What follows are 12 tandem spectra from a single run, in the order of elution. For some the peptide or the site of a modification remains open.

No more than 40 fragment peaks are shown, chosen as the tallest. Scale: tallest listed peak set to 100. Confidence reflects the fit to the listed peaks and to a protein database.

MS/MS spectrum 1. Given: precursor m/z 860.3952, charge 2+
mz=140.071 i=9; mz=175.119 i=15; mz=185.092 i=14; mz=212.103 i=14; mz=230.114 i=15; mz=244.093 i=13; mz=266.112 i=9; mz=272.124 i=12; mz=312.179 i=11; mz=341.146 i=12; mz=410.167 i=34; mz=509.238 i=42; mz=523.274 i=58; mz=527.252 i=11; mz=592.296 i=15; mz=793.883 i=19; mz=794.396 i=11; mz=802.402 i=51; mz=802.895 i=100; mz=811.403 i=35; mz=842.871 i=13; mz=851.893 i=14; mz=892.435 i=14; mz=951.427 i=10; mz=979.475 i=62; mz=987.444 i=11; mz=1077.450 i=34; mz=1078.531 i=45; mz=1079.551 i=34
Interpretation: QTAGSVVSSNVS[Phospho]PNHR
ID confidence: 98%
Alternatives: none
Molecular formula: C66H111N24O28P | Organism: Caenorhabditis elegans | Neutral mass: 1718.776 Da
Fragment matches: y1 = 175.119 | y2 = 312.179 | y4 = 523.274 | y9 = 1077.450 | b2 = 230.114 | y5-H3PO4 = 592.296 | y8-H3PO4 = 892.435 | y9-H3PO4 = 979.475 | y10-H3PO4 = 1078.531 | b2-H2O = 212.103 | b4-NH3 = 341.146 | b6-NH3 = 527.252 | prec-H3PO4^2 = 811.403

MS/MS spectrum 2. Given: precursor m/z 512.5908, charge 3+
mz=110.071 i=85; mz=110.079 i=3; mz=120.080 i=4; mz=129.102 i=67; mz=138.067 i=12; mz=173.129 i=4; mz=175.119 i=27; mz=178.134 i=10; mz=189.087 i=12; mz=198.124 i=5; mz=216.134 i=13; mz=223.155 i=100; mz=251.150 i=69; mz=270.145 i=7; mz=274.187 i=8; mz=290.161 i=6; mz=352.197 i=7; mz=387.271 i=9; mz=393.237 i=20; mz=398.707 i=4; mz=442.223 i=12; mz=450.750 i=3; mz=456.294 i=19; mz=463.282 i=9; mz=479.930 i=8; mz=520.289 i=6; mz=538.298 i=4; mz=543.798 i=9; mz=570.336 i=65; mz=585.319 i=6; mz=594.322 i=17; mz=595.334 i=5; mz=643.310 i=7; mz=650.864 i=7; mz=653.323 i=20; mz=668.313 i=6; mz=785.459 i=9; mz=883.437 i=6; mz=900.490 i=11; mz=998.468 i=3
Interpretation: HITSVDSKNS[Phospho]LVR
ID confidence: 99%
Alternatives: none
Molecular formula: C61H107N20O24P | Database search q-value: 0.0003 | Neutral mass: 1534.751 Da
Fragment matches: y1 = 175.119 | y2 = 274.187 | y3 = 387.271 | y5 = 668.313 | y6^2 = 398.707 | y7 = 883.437 | y7^2 = 442.223 | y8 = 998.468 | y11^2 = 643.310 | b2 = 251.150 | b3 = 352.197 | b5 = 538.298 | b6 = 653.323 | y4-H3PO4 = 456.294 | y5-H3PO4 = 570.336 | y7-H3PO4 = 785.459 | y7-H3PO4^2 = 393.237 | y8-H3PO4 = 900.490 | y8-H3PO4^2 = 450.750 | y10-H3PO4^2 = 543.798 | y11-H3PO4^2 = 594.322 | y12-H3PO4^2 = 650.864 | b5-H2O = 520.289 | a2 = 223.155 | prec-H3PO4^3 = 479.930 | internal TS = 189.087 | internal SK-H2O = 198.124 | internal SK = 216.134 | imm. H = 110.071

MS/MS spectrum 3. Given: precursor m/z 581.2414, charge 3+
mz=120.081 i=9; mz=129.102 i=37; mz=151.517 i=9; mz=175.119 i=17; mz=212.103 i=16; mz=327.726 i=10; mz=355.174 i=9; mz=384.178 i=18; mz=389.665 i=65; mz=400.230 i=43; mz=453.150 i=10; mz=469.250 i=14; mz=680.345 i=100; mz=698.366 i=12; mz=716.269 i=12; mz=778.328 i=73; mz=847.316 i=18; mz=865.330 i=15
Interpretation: ERS[Phospho]PPSMVPNS[Phospho]PQR
ID confidence: 90%
Alternatives: none
Molecular formula: C65H110N22O28P2S | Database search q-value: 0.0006 | Organism: Caenorhabditis elegans | Neutral mass: 1740.702 Da
Fragment matches: y1 = 175.119 | y3 = 400.230 | y6 = 778.328 | y6^2 = 389.665 | b3 = 453.150 | b7 = 865.330 | y4-H3PO4 = 469.250 | y6-H3PO4 = 680.345 | b3-H3PO4 = 355.174 | b6-H2O = 716.269 | b7-H2O = 847.316 | b7-H3PO4^2 = 384.178 | internal PN = 212.103

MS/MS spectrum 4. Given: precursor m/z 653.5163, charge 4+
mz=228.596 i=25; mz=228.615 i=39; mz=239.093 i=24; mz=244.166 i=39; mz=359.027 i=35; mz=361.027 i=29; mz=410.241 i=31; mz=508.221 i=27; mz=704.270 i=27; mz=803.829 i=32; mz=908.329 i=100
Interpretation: KM[Oxidation]EDSEDGVPTYC[Carbamidomethyl]SNDMKPS[Phospho]PK
ID confidence: 60%
Alternatives: none of these, probability 40%
Neutral mass: 2610.036 Da
Fragment matches: y2 = 244.166 | y4 = 508.221 | b8 = 908.329 | y4-H3PO4 = 410.241

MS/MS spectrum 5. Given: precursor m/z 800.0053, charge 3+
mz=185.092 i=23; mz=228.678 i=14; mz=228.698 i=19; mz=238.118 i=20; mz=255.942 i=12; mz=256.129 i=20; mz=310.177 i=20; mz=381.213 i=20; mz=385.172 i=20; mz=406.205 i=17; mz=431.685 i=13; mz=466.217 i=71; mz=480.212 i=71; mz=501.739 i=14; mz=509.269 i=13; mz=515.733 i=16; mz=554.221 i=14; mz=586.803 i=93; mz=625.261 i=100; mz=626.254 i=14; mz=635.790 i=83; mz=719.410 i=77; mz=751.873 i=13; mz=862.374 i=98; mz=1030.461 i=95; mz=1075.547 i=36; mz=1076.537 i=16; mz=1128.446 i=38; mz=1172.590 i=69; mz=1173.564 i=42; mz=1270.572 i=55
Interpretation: VDSHDAPAS[Phospho]PAPSAES[Phospho]PIQAYK
ID confidence: 90%
Alternatives: none
Molecular formula: C97H150N26O41P2 | Organism: Caenorhabditis elegans | Neutral mass: 2396.994 Da
Fragment matches: y2 = 310.177 | y3 = 381.213 | y4 = 509.269 | y6 = 719.410 | y11 = 1270.572 | y11^2 = 635.790 | b5 = 554.221 | b6 = 625.261 | b11 = 1128.446 | y10-H3PO4 = 1075.547 | y11-H3PO4 = 1172.590 | y11-H3PO4^2 = 586.803 | b9-H3PO4 = 862.374 | b9-H3PO4^2 = 431.685 | b10-H3PO4^2 = 480.212 | b11-H3PO4 = 1030.461 | b11-H3PO4^2 = 515.733 | internal PS = 185.092 | internal APS-H2O = 238.118 | internal APS = 256.129 | internal PSAE = 385.172

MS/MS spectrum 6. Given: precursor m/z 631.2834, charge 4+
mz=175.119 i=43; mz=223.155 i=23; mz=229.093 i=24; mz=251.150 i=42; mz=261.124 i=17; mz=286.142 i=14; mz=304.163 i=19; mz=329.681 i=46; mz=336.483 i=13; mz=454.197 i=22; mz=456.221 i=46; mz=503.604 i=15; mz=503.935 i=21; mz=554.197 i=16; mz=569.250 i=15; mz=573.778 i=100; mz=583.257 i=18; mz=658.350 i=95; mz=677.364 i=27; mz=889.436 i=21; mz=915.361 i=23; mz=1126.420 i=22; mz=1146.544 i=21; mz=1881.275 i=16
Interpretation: SERT[Phospho]PC[Carbamidomethyl]SDIHIPYNNPEKER
ID confidence: 65%
Alternatives: S[Phospho]ERTPC[Carbamidomethyl]SDIHIPYNNPEKER, probability 25%
Too few site-determining ions to place the modification firmly.
Organism: Caenorhabditis elegans | Neutral mass: 2521.104 Da
Fragment matches for the leading candidate: y1 = 175.119 | y2 = 304.163 | y5 = 658.350 | y5^2 = 329.681 | y9 = 1146.544 | y9^2 = 573.778 | y12^3 = 503.935 | b4 = 554.197 | b9 = 1126.420 | b4-H3PO4 = 456.221 | b8-H3PO4 = 915.361 | b10-H3PO4^2 = 583.257 | internal IH-CO = 223.155 | internal NN = 229.093 | internal IH = 251.150 | internal PY = 261.124

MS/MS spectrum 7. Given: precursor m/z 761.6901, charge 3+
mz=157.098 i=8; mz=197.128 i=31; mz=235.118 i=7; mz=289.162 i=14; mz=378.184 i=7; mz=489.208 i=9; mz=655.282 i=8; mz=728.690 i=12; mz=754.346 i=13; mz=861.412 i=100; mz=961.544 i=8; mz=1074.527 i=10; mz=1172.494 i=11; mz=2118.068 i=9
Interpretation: GVSTPHT[Phospho]PSEVHIPYNNPEK
ID confidence: 25%
Alternatives: GVST[Phospho]PHTPSEVHIPYNNPEK, probability 20%; GVSTPHTPS[Phospho]EVHIPYNNPEK, probability 10%; GVS[Phospho]TPHTPSEVHIPYNNPEK, probability 5%; none of these, probability 40%
Too few site-determining ions to place the modification firmly.
Neutral mass: 2282.048 Da
Fragment matches for the leading candidate: y7 = 861.412 | b2 = 157.098 | b11 = 1172.494 | b12^2 = 655.282 | b11-H3PO4 = 1074.527 | internal PH = 235.118 | internal PYNN = 489.208

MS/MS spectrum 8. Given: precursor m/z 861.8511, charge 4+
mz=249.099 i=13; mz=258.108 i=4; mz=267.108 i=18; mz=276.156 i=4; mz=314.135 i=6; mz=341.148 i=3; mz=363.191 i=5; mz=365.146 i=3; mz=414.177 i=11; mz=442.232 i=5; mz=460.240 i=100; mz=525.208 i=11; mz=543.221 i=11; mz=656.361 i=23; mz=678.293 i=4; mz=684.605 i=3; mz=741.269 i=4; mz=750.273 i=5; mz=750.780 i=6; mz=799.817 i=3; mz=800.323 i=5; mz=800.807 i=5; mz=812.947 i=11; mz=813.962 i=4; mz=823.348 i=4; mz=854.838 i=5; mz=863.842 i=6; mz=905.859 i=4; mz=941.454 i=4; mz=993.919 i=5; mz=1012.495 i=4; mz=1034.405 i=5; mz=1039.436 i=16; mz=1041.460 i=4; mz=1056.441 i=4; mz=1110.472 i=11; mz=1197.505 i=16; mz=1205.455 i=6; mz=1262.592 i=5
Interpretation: EHFEPEDDHS[Phospho]PVVQTQEYSASES[Phospho]PVPSEK
ID confidence: 95%
Alternatives: none
Molecular formula: C141H208N36O61P2 | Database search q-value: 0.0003 | Organism: Caenorhabditis elegans | Neutral mass: 3443.375 Da
Fragment matches: y2 = 276.156 | y3 = 363.191 | y4 = 460.240 | y6 = 656.361 | y9 = 1039.436 | y10 = 1110.472 | y11 = 1197.505 | b2 = 267.108 | b3 = 414.177 | b4 = 543.221 | b12^2 = 750.273 | b13^2 = 799.817 | b14^2 = 863.842 | y4-H2O = 442.232 | y9-H3PO4 = 941.454 | y10-H3PO4 = 1012.495 | y12-H3PO4 = 1262.592 | b2-H2O = 249.099 | b4-H2O = 525.208 | b10-H3PO4 = 1205.455 | b12-H2O^2 = 741.269 | b14-H2O^2 = 854.838 | b15-NH3^2 = 905.859 | b17-H3PO4^2 = 993.919 | b17-NH3^2 = 1034.405 | internal QE = 258.108 | internal PSE = 314.135 | b12^2+i = 750.780 | b13^2+i = 800.323

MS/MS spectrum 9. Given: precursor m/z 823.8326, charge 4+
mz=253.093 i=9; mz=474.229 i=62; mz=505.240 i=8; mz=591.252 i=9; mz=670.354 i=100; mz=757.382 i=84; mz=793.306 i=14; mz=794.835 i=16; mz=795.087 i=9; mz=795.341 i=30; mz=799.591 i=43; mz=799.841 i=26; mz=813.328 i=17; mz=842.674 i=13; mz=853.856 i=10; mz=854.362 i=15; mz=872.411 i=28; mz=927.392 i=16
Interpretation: SSVSHEDS[Phospho]PAAQYFHDNESDHDSPVPSDR
ID confidence: 50%
Alternatives: SS[Phospho]VSHEDSPAAQYFHDNESDHDSPVPSDR, probability 15%; SSVS[Phospho]HEDSPAAQYFHDNESDHDSPVPSDR, probability 15%; S[Phospho]SVSHEDSPAAQYFHDNESDHDSPVPSDR, probability 10%; none of these, probability 10%
Too few site-determining ions to place the modification firmly.
Organism: Caenorhabditis elegans | Neutral mass: 3291.301 Da
Fragment matches for the leading candidate: y4 = 474.229 | y6 = 670.354 | y7 = 757.382 | y8 = 872.411 | y9^2 = 505.240 | y15^2 = 853.856 | y16^2 = 927.392 | y21^3 = 795.341 | internal HD = 253.093 | y15^2+i = 854.362

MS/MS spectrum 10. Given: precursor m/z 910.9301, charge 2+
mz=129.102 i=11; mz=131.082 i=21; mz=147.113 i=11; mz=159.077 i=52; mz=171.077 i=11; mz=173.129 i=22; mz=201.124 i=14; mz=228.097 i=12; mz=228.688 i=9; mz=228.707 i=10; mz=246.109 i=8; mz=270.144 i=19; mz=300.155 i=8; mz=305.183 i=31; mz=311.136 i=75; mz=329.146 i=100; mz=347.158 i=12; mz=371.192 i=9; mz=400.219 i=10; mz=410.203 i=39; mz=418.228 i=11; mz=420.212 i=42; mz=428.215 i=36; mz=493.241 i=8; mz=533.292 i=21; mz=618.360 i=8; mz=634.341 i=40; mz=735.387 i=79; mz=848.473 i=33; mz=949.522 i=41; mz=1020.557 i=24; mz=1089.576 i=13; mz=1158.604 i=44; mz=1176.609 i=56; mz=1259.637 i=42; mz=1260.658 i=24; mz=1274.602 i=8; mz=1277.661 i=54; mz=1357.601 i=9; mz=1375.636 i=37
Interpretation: SASTVTSS[Phospho]ATITTLDSAK
ID confidence: 85%
Alternatives: SASTVTS[Phospho]SATITTLDSAK, probability 15%
Too few site-determining ions to place the modification firmly.
Molecular formula: C71H126N19O34P | Organism: Caenorhabditis elegans | Neutral mass: 1819.846 Da
Fragment matches for the leading candidate: y1 = 147.113 | y3 = 305.183 | y4 = 420.212 | y5 = 533.292 | y6 = 634.341 | y7 = 735.387 | y8 = 848.473 | y9 = 949.522 | y10 = 1020.557 | y13 = 1375.636 | b2 = 159.077 | b3 = 246.109 | b4 = 347.158 | y1-H2O = 129.102 | y2-NH3 = 201.124 | y11-H3PO4 = 1089.576 | y12-H3PO4 = 1176.609 | y13-H3PO4 = 1277.661 | b3-H2O = 228.097 | b4-H2O = 329.146 | b5-H2O = 428.215 | a2 = 131.082

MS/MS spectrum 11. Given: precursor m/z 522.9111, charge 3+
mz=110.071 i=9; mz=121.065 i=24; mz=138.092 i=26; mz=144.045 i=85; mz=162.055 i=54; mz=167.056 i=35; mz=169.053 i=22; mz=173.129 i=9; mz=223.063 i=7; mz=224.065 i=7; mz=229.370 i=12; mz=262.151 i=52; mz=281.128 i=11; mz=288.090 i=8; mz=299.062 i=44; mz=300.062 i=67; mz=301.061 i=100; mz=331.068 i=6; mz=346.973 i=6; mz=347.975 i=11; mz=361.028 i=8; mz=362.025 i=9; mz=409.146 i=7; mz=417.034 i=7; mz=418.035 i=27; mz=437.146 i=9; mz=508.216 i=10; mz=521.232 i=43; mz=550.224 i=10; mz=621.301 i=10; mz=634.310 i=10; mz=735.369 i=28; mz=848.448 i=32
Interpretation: VS[Phospho]DSHLLTLGSDSR
ID confidence: 50%
Alternatives: VSDS[Phospho]HLLTLGSDSR, probability 35%
Too few site-determining ions to place the modification firmly.
Organism: Caenorhabditis elegans | Neutral mass: 1565.711 Da
Fragment matches for the leading candidate: y2 = 262.151 | y5 = 521.232 | y6 = 634.310 | y7 = 735.369 | y8 = 848.448 | b5-H3PO4 = 508.216 | b6-H3PO4 = 621.301 | imm. H = 110.071

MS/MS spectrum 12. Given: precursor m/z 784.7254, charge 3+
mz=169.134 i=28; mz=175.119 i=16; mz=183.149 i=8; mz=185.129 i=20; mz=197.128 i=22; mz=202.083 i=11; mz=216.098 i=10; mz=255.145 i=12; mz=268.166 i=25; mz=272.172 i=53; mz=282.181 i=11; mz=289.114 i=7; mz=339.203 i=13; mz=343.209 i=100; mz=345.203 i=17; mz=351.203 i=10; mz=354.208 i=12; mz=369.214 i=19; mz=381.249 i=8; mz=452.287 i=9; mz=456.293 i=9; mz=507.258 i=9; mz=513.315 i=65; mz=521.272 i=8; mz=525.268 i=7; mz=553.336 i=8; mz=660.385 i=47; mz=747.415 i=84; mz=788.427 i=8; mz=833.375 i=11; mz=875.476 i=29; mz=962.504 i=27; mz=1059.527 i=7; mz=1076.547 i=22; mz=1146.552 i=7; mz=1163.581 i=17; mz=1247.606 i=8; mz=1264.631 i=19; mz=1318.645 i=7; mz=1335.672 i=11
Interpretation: IAPVATSS[Phospho]PIATSNSQSFGIAPR
ID confidence: 80%
Alternatives: IAPVATS[Phospho]SPIATSNSQSFGIAPR, probability 20%
Too few site-determining ions to place the modification firmly.
Organism: Caenorhabditis elegans | Neutral mass: 2351.154 Da
Fragment matches for the leading candidate: y1 = 175.119 | y2 = 272.172 | y3 = 343.209 | y4 = 456.293 | y5 = 513.315 | y6 = 660.385 | y7 = 747.415 | y8 = 875.476 | y9 = 962.504 | y10 = 1076.547 | y11 = 1163.581 | y12 = 1264.631 | y13 = 1335.672 | b2 = 185.129 | b3 = 282.181 | b4 = 381.249 | b5 = 452.287 | b6 = 553.336 | y2-NH3 = 255.145 | y10-NH3 = 1059.527 | y11-NH3 = 1146.552 | y12-NH3 = 1247.606 | y13-NH3 = 1318.645 | internal PV-CO = 169.134 | internal PV = 197.128 | internal SN = 202.083 | internal SQ = 216.098 | internal APV = 268.166 | internal SNS = 289.114 | internal APVA = 339.203 | internal PVAT = 369.214

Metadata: Sample origin: Caenorhabditis elegans. Conditions of this sample: material: whole animals, neuronal proteins labelled by TurboID; genotype: pan-neuronal pkc-1(A160E) gain of function; pan-neuronal TurboID; time: young adult; extract: streptavidin-enriched proteins, phosphopeptides. Protein cleavage by trypsin. The peptide ions were fragmented by HCD; the mass spectrometer was Q Exactive HF.